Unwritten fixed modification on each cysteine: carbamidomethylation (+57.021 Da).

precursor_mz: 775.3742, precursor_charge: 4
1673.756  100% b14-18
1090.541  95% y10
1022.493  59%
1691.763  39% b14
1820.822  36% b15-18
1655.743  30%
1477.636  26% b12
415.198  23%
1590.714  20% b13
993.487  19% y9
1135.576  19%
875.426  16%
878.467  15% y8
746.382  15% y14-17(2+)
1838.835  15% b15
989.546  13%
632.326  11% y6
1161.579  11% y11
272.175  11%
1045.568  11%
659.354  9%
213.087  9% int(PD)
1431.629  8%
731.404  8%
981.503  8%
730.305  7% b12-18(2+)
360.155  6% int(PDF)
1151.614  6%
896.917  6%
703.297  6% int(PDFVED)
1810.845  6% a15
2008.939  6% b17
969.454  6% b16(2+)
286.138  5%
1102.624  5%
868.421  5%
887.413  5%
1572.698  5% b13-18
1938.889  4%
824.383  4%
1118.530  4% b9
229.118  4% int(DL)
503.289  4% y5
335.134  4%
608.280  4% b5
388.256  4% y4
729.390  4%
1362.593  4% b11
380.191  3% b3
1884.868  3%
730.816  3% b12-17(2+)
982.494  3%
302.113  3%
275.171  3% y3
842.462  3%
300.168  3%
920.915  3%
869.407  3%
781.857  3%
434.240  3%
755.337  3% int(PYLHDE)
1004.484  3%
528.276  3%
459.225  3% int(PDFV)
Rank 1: EIHNNPYLHDEDLTFVAPDFVEDLAGK, 99%
Modified residues: none; Chemical formula: C140H204N34O46; Share of listed intensity explained: 62%; Organism: Sordaria macrospora; Observed mass: 3097.468 Da; Order not shown by the fragments: E1-H3, P6-H9, D10-E11, F20-V21, A25-K27

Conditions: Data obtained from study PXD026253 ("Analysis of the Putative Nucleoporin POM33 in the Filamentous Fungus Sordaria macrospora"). Source species: Sordaria macrospora. Experimental condition: material: mycelium; medium: biomalt maize medium (BMM), liquid; time: 3 days growth; extract: anti-TagRFP-T pulldown, in-gel tryptic digest. The protein sample was treated with trypsin for digestion. Spectrometer: Q Exactive HF. Fragments with a clear isotope pattern were recalculated as singly charged ions.